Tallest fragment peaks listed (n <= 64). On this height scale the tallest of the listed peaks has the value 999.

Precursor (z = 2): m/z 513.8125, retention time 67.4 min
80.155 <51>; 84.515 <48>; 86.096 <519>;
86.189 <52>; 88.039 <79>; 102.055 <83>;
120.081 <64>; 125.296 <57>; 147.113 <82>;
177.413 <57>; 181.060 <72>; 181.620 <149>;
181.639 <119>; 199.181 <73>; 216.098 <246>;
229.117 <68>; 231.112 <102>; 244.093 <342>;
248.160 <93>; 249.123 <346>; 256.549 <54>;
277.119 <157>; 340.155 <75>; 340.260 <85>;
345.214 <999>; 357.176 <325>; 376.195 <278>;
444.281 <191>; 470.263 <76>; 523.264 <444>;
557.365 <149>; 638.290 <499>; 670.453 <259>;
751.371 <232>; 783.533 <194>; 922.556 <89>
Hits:
1. NELILVPTK 99%
Elemental formula: C47H83N11O14
Intensity explained: 54%
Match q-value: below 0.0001
Precursor neutral mass: 1025.610 Da
Residues the ladder does not order: N1-E2
Peak assignments:
147.113,y1
248.160,y2
345.214,y3
444.281,y4
557.365,y5
670.453,y6
783.533,y7
244.093,b2
357.176,b3
470.263,b4
216.098,a2
340.260,internal LIL
86.096,imm L/I
102.055,imm E

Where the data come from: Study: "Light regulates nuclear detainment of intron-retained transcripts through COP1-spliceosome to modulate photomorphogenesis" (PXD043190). The analysed material came from Arabidopsis thaliana. Experimental condition: genotype: DCS1 overexpression (YFP tag); treatment: immunoprecipitation bait DCS1 (YFP tag). Digested with trypsin. The fragmentation method was HCD, and the measurements were made on Orbitrap Fusion.